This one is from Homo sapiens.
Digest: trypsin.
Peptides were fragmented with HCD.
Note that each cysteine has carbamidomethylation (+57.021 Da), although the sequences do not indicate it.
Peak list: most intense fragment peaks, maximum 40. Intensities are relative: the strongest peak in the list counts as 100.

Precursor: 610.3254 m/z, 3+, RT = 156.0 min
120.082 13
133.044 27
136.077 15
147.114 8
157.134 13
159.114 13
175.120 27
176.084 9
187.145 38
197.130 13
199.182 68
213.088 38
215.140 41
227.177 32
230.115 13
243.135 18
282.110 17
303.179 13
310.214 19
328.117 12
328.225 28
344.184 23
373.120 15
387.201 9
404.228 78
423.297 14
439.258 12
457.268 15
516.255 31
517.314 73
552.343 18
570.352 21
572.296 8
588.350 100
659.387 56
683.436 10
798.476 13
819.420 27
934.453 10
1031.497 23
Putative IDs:
  LITIEIN(deam)PDCAAITQR: 99%
PTMs: deamidation on N7; Chemical formula: C78H133N21O27S; Theoretical neutral mass: 1827.9400 Da; Mass error: +7.8 ppm; Order not fixed by the main ion series: I4-E5
Peak labels:
* 175.12 = y1
* 303.18 = y2
* 404.23 = y3
* 517.31 = y4
* 588.35 = y5
* 659.39 = y6
* 819.42 = y7
* 934.45 = y8
* 1031.50 = y9
* 516.26 = y9++
* 227.18 = b2
* 328.23 = b3
* 570.35 = b5
* 683.44 = b6
* 387.20 = y3-NH3
* 310.21 = b3-H2O
* 423.30 = b4-H2O
* 552.34 = b5-H2O
* 199.18 = a2
* 187.15 = internal IT-CO
* 197.13 = internal IT-H2O
* 213.09 = internal N(deam)P
* 215.14 = internal IT
* 230.12 = internal TQ
* 243.14 = internal IE
* 328.12 = internal N(deam)PD
* 344.18 = internal TIE
* 373.12 = internal PDC
* 457.27 = internal ITIE
* 133.04 = Imm-C(cam)